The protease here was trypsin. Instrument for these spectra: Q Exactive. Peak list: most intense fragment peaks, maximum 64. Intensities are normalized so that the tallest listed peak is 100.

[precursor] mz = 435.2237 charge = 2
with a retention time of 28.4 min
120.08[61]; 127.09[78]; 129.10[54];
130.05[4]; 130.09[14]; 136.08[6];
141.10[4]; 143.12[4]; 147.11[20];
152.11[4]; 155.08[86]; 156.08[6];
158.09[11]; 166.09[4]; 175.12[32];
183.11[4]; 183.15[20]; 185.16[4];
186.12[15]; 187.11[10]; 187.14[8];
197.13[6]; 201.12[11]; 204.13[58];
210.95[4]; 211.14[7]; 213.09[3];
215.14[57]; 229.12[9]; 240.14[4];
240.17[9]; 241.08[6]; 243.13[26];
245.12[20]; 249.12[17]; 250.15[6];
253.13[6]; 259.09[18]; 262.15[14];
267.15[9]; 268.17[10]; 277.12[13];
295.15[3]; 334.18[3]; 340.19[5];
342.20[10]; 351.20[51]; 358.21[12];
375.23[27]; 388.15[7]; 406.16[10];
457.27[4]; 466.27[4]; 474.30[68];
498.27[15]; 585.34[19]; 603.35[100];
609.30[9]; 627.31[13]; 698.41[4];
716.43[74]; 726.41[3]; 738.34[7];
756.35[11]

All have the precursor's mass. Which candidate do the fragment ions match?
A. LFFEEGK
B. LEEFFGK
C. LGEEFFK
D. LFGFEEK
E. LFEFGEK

Candidate B, LEEFFGK. Counting the matched b and y ions gives 3 for A, 7 for B, 2 for C, 2 for D and 2 for E.

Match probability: 99%
Annotation:
120.08 F immonium
129.10 y1-H2O
130.09 y1-NH3
147.11 y1
186.12 y2-H2O
187.11 y2-NH3
204.13 y2
215.14 a2
243.13 b2
334.18 y3-NH3
351.20 y3
388.15 internal-EEF-H2O
406.16 internal-EEF
498.27 y4
609.30 y5-H2O
627.31 y5
738.34 y6-H2O
756.35 y6